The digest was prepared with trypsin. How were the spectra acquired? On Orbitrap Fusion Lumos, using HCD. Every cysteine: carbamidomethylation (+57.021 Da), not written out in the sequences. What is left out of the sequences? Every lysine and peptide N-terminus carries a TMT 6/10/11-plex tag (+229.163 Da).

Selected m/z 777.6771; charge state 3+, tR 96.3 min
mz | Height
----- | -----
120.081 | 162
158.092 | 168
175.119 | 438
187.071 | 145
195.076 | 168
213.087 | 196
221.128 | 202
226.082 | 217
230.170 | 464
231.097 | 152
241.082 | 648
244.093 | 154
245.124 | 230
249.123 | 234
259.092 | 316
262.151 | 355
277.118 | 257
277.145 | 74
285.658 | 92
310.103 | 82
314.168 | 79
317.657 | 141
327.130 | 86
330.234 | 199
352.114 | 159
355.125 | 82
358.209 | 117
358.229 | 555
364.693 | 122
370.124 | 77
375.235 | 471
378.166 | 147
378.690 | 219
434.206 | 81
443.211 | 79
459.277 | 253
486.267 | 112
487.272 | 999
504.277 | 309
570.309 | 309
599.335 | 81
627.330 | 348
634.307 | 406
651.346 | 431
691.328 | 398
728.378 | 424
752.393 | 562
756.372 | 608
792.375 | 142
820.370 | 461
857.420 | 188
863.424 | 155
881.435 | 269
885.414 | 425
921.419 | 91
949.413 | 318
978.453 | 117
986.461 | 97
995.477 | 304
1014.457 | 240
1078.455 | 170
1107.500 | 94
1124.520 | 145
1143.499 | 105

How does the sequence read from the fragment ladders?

Precursor m/z = 777.6771, charge = 3+, neutral mass = 2330.009 Da.

y series, read from the C-terminus, beginning at water plus a proton (19.018):
y1 175.119: +156.101 = R
y2 262.151: +87.032 = S
y3 375.235: +113.084 = L/I
y4 504.277: +129.042 = E
y5 651.346: +147.069 = F
y6 752.393: +101.047 = T
y7 881.435: +129.042 = E
y8 995.477: +114.042 = N
y9 1124.520: +129.043 = E
From the last y ion to the intact peptide (MH+): 1206.50 = residues left unassigned

b series from the N-terminal end, starting value H+ (1.007):
b1 358.229: +357.222 = Q with the terminal +229.16
b2 487.272: +129.043 = E
b3 634.307: +147.035 = M(+15.99)
b4 691.328: +57.021 = G
b5 820.370: +129.042 = E
b6 949.413: +129.043 = E
b7 1078.455: +129.042 = E

b 1078.455 plus y 1124.520 differs from the neutral mass plus two protons by 129.05 = E

It matches QEM[Oxidation]GEEEEENETFELSR, which is 2330.006 Da by calculation. Note that the steps do not separate L from I.

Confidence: confident, 99%
Annotated peaks:
175.12 → y1+
262.15 → y2+
375.24 → y3+
504.28 → y4+
651.35 → y5+
752.39 → y6+
881.44 → y7+
995.48 → y8+
1124.52 → y9+
358.23 → b1+
487.27 → b2+
634.31 → b3+
691.33 → b4+
820.37 → b5+
949.41 → b6+
1078.46 → b7+
158.09 → y1-NH3+
245.12 → y2-NH3+
358.21 → y3-NH3+
486.27 → y4-H2O+
863.42 → y7-H2O+
978.45 → y8-NH3+
1107.50 → y9-NH3+
570.31 → b3-CH4SO+
627.33 → b4-CH4SO+
756.37 → b5-CH4SO+
885.41 → b6-CH4SO+
1014.46 → b7-CH4SO+
1143.50 → b8-CH4SO+
330.23 → a1+
459.28 → a2+
792.38 → a5+
921.42 → a6+
187.07 → internal GE
213.09 → internal ET-H2O
221.13 → internal TF-CO
226.08 → internal EN-H2O
231.10 → internal ET
241.08 → internal EE-H2O
244.09 → internal EN
249.12 → internal TF
259.09 → internal EE
277.12 → internal FE
378.17 → internal ETF
120.08 → imm. F
230.17 → whole tag